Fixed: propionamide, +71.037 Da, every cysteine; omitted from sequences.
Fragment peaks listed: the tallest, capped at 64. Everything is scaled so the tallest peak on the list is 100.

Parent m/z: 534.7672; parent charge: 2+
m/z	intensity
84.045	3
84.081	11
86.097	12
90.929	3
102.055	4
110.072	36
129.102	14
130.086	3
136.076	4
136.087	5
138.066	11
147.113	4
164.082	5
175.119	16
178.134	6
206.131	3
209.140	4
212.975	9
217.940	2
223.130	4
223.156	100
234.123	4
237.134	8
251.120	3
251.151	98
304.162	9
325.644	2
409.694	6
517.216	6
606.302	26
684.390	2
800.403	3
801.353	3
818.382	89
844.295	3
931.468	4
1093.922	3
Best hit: HLPDGSICR
Estimated confidence: 95%
Mods: only the fixed ones | Theoretical neutral mass: 1067.5182 Da | Precursor mass error: +1.5 ppm | Matched intensity: 74% | Bonds covered: 4 of 8 | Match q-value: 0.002 | Species: Bos taurus | Order not fixed by the main ion series: P3-D4, G5-C8
What each peak is: 86.097 = immonium L/I | 110.072 = immonium H | 175.119 = y1 | 223.156 = a2 | 251.151 = b2 | 409.694 = y7^2+ | 606.302 = y5 | 801.353 = y7-NH3 | 818.382 = y7 | 931.468 = y8

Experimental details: Taxonomy: Bos taurus. Conditions of this sample: strain: German Holstein; material: kidney cortex and medulla; medium: total mixed ration, 15% crude protein. The protease used was trypsin. Mass spectrometer: Q Exactive HF.